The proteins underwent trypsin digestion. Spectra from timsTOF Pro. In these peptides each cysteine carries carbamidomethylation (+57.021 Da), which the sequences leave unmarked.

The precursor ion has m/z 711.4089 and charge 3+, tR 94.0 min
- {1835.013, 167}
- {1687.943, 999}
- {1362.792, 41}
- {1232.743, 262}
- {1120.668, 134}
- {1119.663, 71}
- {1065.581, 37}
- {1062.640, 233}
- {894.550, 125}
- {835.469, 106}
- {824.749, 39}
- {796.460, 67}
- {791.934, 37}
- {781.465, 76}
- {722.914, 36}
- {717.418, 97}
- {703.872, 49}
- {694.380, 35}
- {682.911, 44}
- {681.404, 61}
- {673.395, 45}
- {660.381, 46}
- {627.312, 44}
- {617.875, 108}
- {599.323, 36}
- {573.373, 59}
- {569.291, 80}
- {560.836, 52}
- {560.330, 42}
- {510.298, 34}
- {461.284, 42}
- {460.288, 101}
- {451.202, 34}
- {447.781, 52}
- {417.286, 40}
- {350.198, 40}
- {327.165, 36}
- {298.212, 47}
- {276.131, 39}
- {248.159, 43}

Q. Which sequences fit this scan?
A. VVVFPSAAELGPALAHLVVSR
Match confidence: very high, 99%

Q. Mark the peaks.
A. 298.212 [b3+]; 327.165 [int PSAA]; 447.781 [y8++]; 460.288 [y4+]; 560.330 [y11++]; 560.836 [y11++ 13C]; 569.291 [int PSAAEL]; 573.373 [y5+]; 681.404 [y13++]; 781.465 [y7+]; 835.469 [y17-H2O++]; 894.550 [y8+]; 1062.640 [y10+]; 1119.663 [y11+]; 1232.743 [y12+]; 1687.943 [y17+]; 1835.013 [y18+]

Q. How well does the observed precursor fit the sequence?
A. The calculated value is m/z 711.4124, and the resulting error is -4.9 ppm.

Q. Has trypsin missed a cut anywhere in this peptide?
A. No missed sites.

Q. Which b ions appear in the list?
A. b3.